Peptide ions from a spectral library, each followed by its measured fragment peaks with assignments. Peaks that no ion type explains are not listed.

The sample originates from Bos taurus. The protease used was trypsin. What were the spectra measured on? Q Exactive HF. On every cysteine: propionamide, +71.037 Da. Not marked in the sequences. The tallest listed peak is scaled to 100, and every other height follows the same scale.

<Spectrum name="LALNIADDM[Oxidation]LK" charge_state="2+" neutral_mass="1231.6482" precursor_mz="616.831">
<m_z>86.097 185.128 708.322 157.133 228.134 935.446 644.325 821.405 637.284 412.256 871.450 298.212 299.171 1048.530 200.139 522.260 757.410 984.529 395.227 147.112 407.234 573.288 129.102 341.218 384.261 525.341 918.421 130.086 260.198 88.040 343.234 458.263 449.136 690.318</m_z>
<abundance>100 64 63 37 35 26 26 24 21 15 15 12 12 11 10 10 9 8 8 7 7 6 6 6 5 4 4 4 3 3 3 3 3 3</abundance>
<ion>"L/I immonium" "b2+" "y6+" "a2+" "int. LN" "y8+" "y6-CH4SO+" "y7+" "y5+" "b4+" "y8-CH4SO+" "b3+" "int. ALN" "y9+" "int. LN-CO" "y4+" "y7-CH4SO+" "y9-CH4SO+" "b4-NH3+" "y1+" "y3+" "y5-CH4SO+" "y1-H2O+" "int. LNI" "a4+" "b5+" "y8-NH3+" "y1-NH3+" "y2+" "D immonium" "y3-CH4SO+" "y4-CH4SO+" "int. ADDM[Oxidation]" "y6-H2O+"</ion>
</Spectrum>
Conf.: 99%

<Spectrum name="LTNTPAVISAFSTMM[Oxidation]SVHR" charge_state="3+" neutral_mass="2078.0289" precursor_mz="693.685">
<m_z>268.166 1269.572 825.409 187.144 175.119 964.434 1111.501 215.139 1382.656 1205.580 900.435 312.180 1182.537 1047.501 498.280 877.401 197.129 311.171 381.252 1318.652 776.360 430.231 1118.539 741.367 317.146 645.311 691.828 635.290 412.218 793.415 329.183</m_z>
<abundance>100 81 77 70 65 58 56 54 42 42 32 29 28 26 25 24 23 23 22 21 21 21 20 20 18 17 15 13 13 12 12</abundance>
<ion>"int. PAV" "y11+" "y15++" "a2+" "y1+" "y8+" "y9+" "b2+" "y12+" "y11-CH4SO+" "y8-CH4SO+" "y2+" "y10+" "y9-CH4SO+" "y4+" "y7+" "b2-H2O+" "b3-H2O+" "int. PAVI" "y12-CH4SO+" "y6+" "b4+" "y10-CH4SO+" "y13++" "int. TNT" "y5+" "y12++" "y11++" "b4-H2O+" "y15-CH4SO++" "b3+"</ion>
</Spectrum>
Conf.: 90%
Runners-up: LTNTPAVISAFSTM[Oxidation]MSVHR, 5%